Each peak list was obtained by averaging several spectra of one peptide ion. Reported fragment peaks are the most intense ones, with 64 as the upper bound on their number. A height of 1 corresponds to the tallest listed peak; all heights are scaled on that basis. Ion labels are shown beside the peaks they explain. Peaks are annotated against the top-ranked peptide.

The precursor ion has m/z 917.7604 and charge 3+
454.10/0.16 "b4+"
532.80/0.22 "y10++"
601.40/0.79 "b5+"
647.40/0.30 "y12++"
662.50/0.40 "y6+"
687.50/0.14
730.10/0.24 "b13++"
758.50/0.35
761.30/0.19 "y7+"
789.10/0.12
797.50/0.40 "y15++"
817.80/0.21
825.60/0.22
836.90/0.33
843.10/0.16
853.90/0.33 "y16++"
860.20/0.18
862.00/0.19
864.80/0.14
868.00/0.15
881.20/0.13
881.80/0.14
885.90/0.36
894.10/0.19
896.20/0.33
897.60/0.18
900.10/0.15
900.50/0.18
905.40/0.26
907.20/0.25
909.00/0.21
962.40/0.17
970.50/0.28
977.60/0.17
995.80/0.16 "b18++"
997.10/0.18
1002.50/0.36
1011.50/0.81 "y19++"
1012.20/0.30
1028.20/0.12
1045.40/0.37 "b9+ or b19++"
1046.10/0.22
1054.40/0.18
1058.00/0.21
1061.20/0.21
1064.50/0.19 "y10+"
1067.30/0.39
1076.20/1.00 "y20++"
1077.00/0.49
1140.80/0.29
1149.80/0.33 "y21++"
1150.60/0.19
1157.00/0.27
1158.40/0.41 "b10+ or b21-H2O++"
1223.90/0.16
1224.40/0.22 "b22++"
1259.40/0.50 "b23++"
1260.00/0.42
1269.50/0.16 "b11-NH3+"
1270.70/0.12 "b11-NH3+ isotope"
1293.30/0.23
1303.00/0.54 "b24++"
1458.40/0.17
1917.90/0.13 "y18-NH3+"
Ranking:
1) Q(-17.03)DLNFESDIIQATNDGM(+15.99)VVEDLASK (confident)
Molecular formula: C116H183N29O46S
Calculated mass: 2750.2593 Da
Bonds covered: 12 of 24
Organism: Schizosaccharomyces pombe

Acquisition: Sample origin: Schizosaccharomyces pombe. Fragmentation by CID. Fragments were measured at unit resolution, so match them within 0.5 m/z.